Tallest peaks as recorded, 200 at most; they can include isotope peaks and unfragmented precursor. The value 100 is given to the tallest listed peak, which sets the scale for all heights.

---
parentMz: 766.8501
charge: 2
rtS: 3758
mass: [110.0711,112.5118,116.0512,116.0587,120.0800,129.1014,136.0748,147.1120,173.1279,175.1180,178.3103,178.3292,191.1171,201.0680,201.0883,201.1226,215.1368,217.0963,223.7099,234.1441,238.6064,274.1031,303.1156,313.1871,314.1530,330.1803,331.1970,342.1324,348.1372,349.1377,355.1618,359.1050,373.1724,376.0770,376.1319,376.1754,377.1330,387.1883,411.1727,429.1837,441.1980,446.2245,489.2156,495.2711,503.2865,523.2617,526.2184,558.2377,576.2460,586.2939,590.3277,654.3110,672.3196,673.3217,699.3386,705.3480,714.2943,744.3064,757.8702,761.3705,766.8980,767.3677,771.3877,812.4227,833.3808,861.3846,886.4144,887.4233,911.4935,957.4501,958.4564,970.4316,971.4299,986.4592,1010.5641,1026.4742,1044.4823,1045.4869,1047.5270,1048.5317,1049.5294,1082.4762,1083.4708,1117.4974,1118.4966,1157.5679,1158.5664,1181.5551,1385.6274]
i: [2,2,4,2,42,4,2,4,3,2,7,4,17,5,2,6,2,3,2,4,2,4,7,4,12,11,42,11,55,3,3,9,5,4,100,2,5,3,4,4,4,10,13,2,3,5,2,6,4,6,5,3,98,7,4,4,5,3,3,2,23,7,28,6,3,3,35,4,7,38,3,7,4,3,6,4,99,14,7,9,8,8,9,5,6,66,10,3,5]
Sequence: FC(nem)ISADVPEDPSK (0.99)
Bond coverage: 11 of 12
Peaks accounted for: 120.08 immonium F; 129.10 y1-H2O; 147.11 y1; 173.13 int IS-CO; 201.12 int IS; 234.14 y2; 274.10 int SAD; 313.19 y3-H2O; 331.20 y3; 348.14 a2; 349.14 a2 isotope; 373.17 int SADV; 376.13 b2; 377.13 b2 isotope; 387.19 int ISAD; 441.20 int DVPE; 446.22 y4; 489.22 b3; 558.24 b4-H2O; 576.25 b4; 654.31 y6-H2O; 672.32 y6; 673.32 y6 isotope; 744.31 b6-H2O; 771.39 y7; 833.38 a7; 861.38 b7; 886.41 y8; 887.42 y8 isotope; 957.45 y9; 958.46 y9 isotope; 1026.47 y10-H2O; 1044.48 y10; 1045.49 y10 isotope; 1157.57 y11; 1158.57 y11 isotope; 1385.63 y12

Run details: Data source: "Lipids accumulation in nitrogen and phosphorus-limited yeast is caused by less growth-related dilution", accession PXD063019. The study's record names Yarrowia lipolytica and Rhodotorula toruloides. Cryomilled cells lysed in SDS, reduced, NEM-alkylated, methanol-chloroform precipitated, UPS2 spiked, LysC/trypsin digested, medium-pH reverse-phase fractionated into 24 fractions; label-free DDA on nLC-1200 with Orbitrap Fusion Lumos, 90-min gradient. Conditions of this sample: strain: IFO0880; material: cells; method: label-free data-dependent acquisition, Orbitrap Fusion Lumos. Digestion: trypsin. Frag. method: HCD.